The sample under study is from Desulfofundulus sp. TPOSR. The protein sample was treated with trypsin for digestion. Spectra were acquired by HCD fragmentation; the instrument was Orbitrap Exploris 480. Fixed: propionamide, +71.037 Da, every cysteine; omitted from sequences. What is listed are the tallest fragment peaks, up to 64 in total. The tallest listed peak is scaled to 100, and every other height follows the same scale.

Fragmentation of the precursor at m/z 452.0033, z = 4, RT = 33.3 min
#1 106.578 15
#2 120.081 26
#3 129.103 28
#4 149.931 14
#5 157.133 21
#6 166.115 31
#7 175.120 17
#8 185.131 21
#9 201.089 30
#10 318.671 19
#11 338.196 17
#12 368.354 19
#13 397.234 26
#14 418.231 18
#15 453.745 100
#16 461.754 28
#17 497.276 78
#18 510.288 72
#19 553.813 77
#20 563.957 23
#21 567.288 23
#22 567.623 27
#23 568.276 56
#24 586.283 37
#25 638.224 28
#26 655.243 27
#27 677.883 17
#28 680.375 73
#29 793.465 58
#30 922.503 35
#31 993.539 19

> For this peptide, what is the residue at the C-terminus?
Arginine (R).

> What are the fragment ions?
y1 175.120, y5 680.375, y6 793.465, y6(2+) 397.234, y7 922.503, y7(2+) 461.754, y8 993.539, y8(2+) 497.276, y9(2+) 553.813, b5 586.283, b5-18 568.276, internal AE 201.089, F immonium 120.081

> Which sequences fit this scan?
EEKQAILAELTEKFR (confidence 0.99)